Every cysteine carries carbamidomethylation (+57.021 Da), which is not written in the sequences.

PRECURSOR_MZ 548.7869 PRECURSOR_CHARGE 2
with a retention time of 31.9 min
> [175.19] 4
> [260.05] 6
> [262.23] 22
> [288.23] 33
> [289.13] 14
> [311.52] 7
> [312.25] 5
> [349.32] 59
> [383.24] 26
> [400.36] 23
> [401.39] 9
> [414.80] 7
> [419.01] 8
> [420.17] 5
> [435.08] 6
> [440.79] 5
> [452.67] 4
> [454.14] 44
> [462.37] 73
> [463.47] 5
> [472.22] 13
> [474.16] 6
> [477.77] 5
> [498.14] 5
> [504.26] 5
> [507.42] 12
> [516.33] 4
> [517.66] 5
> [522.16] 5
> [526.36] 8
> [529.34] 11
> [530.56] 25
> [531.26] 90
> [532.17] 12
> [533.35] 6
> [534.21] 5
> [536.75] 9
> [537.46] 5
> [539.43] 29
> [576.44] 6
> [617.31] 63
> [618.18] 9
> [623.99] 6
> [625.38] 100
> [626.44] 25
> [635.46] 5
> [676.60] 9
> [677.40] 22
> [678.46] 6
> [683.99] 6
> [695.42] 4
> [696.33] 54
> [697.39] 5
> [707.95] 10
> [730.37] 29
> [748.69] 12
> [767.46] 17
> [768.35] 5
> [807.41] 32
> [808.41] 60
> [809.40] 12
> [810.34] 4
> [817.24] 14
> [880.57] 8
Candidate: ESLAAYLSSR (prob. 99%)
PTMs: none
Calculated monoisotopic mass: 1095.5560 Da
Matched intensity: 47%
Backbone bonds with an ion: 8 of 9
Protein: Nucleolar RNA binding protein, putative (Tb09.160.3820, Q38F23)
Protein positions: 325-334
Species: Trypanosoma brucei
Order taken from the database: E1-S2
Annotation: [(175.19, "y1"), (262.23, "y2"), (349.32, "y3"), (462.37, "y4"), (625.38, "y5"), (696.33, "y6"), (767.46, "y7"), (880.57, "y8"), (440.79, "y8^2"), (472.22, "b5"), (635.46, "b6"), (748.69, "b7"), (312.25, "b3-18"), (383.24, "b4-18"), (617.31, "b6-18"), (730.37, "b7-18"), (463.47, "y4 isotope"), (618.18, "b6-18 isotope"), (626.44, "y5 isotope"), (697.39, "y6 isotope"), (768.35, "y7 isotope")]

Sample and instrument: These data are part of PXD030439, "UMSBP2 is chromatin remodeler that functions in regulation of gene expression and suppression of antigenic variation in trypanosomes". The sample derives from Trypanosoma brucei. The study examines whether the Trypanosoma brucei zinc-finger protein UMSBP2 acts as a chromatin remodeler. Proteins binding UMSBP2 were captured from cell lysate on an affinity column carrying UMSBP2, eluted with high salt, separated by SDS-PAGE, and gel bands were identified by LC-MS/MS. Recorded for this sample: material: cell lysate; treatment: affinity pull-down with TbUMSBP2 bait; extract: high-salt eluate, SDS-PAGE gel band, tryptic digest. The peptides result from digestion with trypsin. Data were collected with CID fragmentation on LTQ Orbitrap. Fragment tolerance: 0.5 m/z.